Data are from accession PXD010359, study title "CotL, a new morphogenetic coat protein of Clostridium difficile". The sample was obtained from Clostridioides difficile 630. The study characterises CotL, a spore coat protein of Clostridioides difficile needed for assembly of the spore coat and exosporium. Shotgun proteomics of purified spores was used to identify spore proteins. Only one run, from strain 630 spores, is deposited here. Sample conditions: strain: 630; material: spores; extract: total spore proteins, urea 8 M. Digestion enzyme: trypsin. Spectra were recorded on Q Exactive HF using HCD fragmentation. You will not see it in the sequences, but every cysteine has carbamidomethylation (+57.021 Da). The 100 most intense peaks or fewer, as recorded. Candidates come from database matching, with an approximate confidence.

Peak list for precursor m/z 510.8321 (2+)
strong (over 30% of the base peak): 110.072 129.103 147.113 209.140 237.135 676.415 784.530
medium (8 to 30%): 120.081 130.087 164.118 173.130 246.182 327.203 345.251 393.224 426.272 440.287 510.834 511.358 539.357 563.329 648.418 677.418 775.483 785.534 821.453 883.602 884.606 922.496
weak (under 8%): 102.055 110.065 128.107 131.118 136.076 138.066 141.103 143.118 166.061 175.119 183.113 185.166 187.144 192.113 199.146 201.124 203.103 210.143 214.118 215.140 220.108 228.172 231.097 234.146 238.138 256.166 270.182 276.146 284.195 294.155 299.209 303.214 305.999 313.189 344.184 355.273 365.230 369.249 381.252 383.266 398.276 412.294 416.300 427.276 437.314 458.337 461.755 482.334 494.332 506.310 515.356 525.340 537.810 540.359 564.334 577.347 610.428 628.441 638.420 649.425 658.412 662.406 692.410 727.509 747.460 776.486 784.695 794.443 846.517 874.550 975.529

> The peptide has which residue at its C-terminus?
That is lysine (K).

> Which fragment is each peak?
{"110.072": "imm(H)", "129.103": "y1-H2O", "130.087": "y1-NH3", "147.113": "y1", "199.146": "VV internal", "209.140": "a2", "210.143": "a2+i", "228.172": "y2-H2O", "237.135": "b2", "238.138": "b2+i", "246.182": "y2", "256.166": "VGV internal", "270.182": "GVL internal", "276.146": "b3-H2O", "284.195": "LGI internal", "294.155": "b3", "327.203": "GVLG internal", "345.251": "y3", "365.230": "a4", "369.249": "VGVL internal", "383.266": "VLGI internal", "393.224": "b4", "458.337": "y4", "506.310": "b5", "510.834": "parent²⁺", "515.356": "y5", "563.329": "b6", "564.334": "b6+i", "628.441": "y6", "648.418": "a7", "649.425": "a7+i", "676.415": "b7", "677.418": "b7+i", "727.509": "y7", "775.483": "b8", "776.486": "b8+i", "784.530": "y8", "785.534": "y8+i", "874.550": "b9", "883.602": "y9", "884.606": "y9+i"}

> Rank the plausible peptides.
* HVGVLGIVVK (confidence 0.99)

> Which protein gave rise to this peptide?
Acetyltransferase (CD630_11900, Q18B56), residues 93 to 102.

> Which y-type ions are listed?
y1, y2, y3, y4, y5, y6, y7, y8 and y9.

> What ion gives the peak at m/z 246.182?
The annotation at m/z 246.182 is y2, which stands for the last 2 residues (VK), charge 1+.

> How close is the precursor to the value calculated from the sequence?
Calculation gives m/z 510.8319, hence an error of +0.5 ppm.